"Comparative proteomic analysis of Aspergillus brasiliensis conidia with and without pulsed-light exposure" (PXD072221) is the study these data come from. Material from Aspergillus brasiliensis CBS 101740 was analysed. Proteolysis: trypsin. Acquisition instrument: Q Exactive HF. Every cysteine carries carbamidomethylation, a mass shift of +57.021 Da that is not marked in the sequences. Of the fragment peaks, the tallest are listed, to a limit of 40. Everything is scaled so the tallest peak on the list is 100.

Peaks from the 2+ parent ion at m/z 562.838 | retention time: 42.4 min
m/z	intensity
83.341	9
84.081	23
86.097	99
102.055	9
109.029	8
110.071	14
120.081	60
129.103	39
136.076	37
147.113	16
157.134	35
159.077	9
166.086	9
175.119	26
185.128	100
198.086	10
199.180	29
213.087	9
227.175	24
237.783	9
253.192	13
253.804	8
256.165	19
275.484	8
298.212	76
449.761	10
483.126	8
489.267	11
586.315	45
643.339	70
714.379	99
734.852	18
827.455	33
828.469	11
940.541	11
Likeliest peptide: ALLIAGPPSTGK
Est. probability: 99%
Molecular formula: C51H89N13O15
Explained intensity: 71%
Bonds covered: 7 of 11
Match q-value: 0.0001
From protein: RuvB-like helicase (ASPBRDRAFT_193598, A0A1L9UTQ0)
Location: 71-82
Observed mass: 1123.661 Da
Residues the ladder does not order: A1-L2, P8-G11
What each peak is:
immonium K-NH3: 84.081
immonium L/I: 86.097
y1-H2O: 129.103
y1: 147.113
a2: 157.134
int TG: 159.077
b2: 185.128
int LL-CO: 199.180
int LL: 227.175
b3: 298.212
y5: 489.267
y6: 586.315
y7: 643.339
y8: 714.379
y9: 827.455
y10: 940.541